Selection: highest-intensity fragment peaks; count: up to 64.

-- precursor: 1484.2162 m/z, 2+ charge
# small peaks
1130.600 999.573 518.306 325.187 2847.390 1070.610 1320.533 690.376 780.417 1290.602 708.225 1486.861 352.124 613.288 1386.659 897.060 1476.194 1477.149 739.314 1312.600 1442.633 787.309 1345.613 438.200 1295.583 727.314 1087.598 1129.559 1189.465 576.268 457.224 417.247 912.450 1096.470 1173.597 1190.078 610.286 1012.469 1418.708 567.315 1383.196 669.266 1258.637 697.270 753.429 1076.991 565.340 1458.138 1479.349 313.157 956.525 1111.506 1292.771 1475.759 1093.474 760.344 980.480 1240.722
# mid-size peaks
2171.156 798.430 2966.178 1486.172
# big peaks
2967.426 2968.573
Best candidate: FDDYQGSLLAGQC[Propionamide]EEAVAPLVTATIER - 60%
Precursor neutral mass: 2966.418 Da
Fragment ions:
m/z 2967.426: p
m/z 999.573: y9
m/z 1070.610: y10
m/z 690.376: y6
m/z 1295.583: b12
m/z 417.247: y3
m/z 1093.474: b10-NH3
m/z 1240.722: y12

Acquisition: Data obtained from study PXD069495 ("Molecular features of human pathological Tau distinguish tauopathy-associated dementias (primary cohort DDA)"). The sample was sourced from Homo sapiens. Cortex homogenised, sarkosyl-insoluble fraction isolated by ultracentrifugation, FASP trypsin digestion with acrylamide alkylation, C18 desalting; nanoElute C18 90 min gradient on timsTOF Pro in DDA-PASEF mode. Sample details: material: cerebral cortex; clinical group: chronic traumatic encephalopathy; extract: sarkosyl-insoluble fraction. Digest: trypsin. The peptides were measured on timsTOF Pro.